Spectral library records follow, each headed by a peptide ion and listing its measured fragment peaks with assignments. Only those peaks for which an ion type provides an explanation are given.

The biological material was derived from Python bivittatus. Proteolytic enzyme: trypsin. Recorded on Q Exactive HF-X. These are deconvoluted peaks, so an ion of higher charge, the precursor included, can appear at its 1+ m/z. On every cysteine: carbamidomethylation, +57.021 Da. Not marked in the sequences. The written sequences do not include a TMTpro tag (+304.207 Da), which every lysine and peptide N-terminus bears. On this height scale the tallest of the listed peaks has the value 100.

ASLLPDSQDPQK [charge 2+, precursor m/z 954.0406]
> 676.432 100 y(3)+;
> 689.452 60 b(4)+;
> 576.368 41 b(3)+;
> 1907.073 34 prec+;
> 1218.629 32 y(8)+;
> 1231.649 25 b(9)+;
> 451.320 21 y(1)+;
> 376.251 19 b(1)+;
> 463.284 18 b(2)+;
> 1006.548 12 y(6)+;
> 901.533 10 b(6)+;
> 305.214 9 tag ion;
> 791.459 8 y(4)+;
> 548.373 8 a(3)+;
> 661.457 7 a(4)+;
> 558.357 7 b(3)-H2O+;
> 543.205 6 internal PDSQD;
> 1331.713 5 y(9)+;
> 348.257 5 a(1)+;
> 579.379 3 y(2)+;
> 1116.623 3 b(8)+;
> 1531.829 3 y(11)+;
> 1201.604 2 y(8)-NH3+;
> 1200.618 2 y(8)-H2O+
Confidence in the match: 99%

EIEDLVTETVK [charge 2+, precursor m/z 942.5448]
> 1884.084 100 prec+;
> 451.320 34 y(1)+;
> 791.411 32 b(4)+;
> 1003.564 24 b(6)+;
> 904.496 21 b(5)+;
> 881.527 19 y(5)+;
> 434.258 18 b(1)+;
> 651.436 13 y(3)+;
> 550.389 10 y(2)+;
> 305.215 9 tag ion;
> 1093.679 9 y(7)+;
> 547.342 9 b(2)+;
> 676.384 8 b(3)+;
> 1233.654 8 b(8)+;
> 780.479 8 y(4)+;
> 980.596 7 y(6)+;
> 1316.693 7 b(9)-H2O+;
> 1334.702 7 b(9)+;
> 1415.760 6 b(10)-H2O+;
> 1104.611 6 b(7)+;
> 1337.751 5 y(9)+;
> 1208.708 4 y(8)+;
> 1215.642 4 b(8)-H2O+;
> 1086.603 4 b(7)-H2O+;
> 1450.832 4 y(10)+;
> 406.262 3 a(1)+
Confidence in the match: 99%

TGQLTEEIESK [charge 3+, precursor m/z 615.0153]
> 591.342 100 b(3)+;
> 538.352 78 y(2)+;
> 704.426 65 b(4)+;
> 667.394 64 y(3)+;
> 787.463 61 b(5)-H2O+;
> 1063.558 47 b(7)+;
> 805.473 44 b(5)+;
> 451.320 41 y(1)+;
> 934.516 26 b(6)+;
> 916.505 19 b(6)-H2O+;
> 231.097 17 internal TE;
> 197.128 16 internal LT-H2O;
> 259.092 16 internal EE;
> 649.384 15 y(3)-H2O+;
> 780.478 14 y(4)+;
> 406.262 13 b(1)+;
> 215.139 12 internal LT;
> 563.347 11 a(3)+;
> 463.283 10 b(2)+;
> 360.140 10 internal TEE;
> 213.087 9 internal TE-H2O;
> 305.214 9 tag ion;
> 676.431 9 a(4)+;
> 1045.547 9 b(7)-H2O+;
> 241.082 8 internal EE-H2O;
> 243.134 6 internal EI;
> 1035.564 6 a(7)+;
> 203.103 6 internal TE-CO;
> 909.521 5 y(5)+
Confidence in the match: 99%